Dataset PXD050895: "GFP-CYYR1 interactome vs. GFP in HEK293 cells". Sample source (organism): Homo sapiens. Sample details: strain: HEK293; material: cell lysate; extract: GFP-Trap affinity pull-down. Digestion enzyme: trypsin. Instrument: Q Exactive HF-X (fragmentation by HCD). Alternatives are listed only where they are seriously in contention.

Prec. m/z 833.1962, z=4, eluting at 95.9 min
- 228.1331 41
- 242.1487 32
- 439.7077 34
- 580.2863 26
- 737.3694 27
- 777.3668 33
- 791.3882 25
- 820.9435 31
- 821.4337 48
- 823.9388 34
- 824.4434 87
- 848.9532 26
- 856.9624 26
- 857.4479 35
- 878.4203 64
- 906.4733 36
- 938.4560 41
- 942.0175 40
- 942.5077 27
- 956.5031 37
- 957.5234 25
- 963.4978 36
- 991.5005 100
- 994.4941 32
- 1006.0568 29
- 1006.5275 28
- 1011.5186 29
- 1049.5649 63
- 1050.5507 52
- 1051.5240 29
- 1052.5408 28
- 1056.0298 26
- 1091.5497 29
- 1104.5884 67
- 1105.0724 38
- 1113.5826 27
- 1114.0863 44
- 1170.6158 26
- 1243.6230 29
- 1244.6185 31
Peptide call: RFEFPNSLIQSQAVGHLIAAVLKENGFSEK
Confidence in the match: 90%
Could also be: n/a
Modified residues: none | Formula: C151H237N41O44 | Precursor mass error: -0.3 ppm | Matched intensity: 53% | Cleavages seen: 12 of 29 | Protein: Focadhesin (FOCAD, Q5VW36) | Location: 8-37 | Protein's organism: Homo sapiens | Precursor neutral mass: 3328.756 Da | Residues whose order the peaks leave open: R1-F4, P5-N6, A13-V14, G15-H16, L17-V21, K23-K30
Fragment matches: 938.46 (y8) | 1051.52 (y9) | 856.96 (y16++) | 942.02 (y18++) | 1006.06 (y19++) | 1049.56 (y20++) | 1113.58 (y21++) | 580.29 (b4) | 791.39 (b6) | 878.42 (b7) | 439.71 (b7++) | 991.50 (b8) | 1104.59 (b9) | 906.47 (b16++) | 1105.07 (y21-NH3++) | 963.50 (a8) | 228.13 (int(AVG)) | 242.15 (int(IQ)) | 1114.09 (y21++ isotope)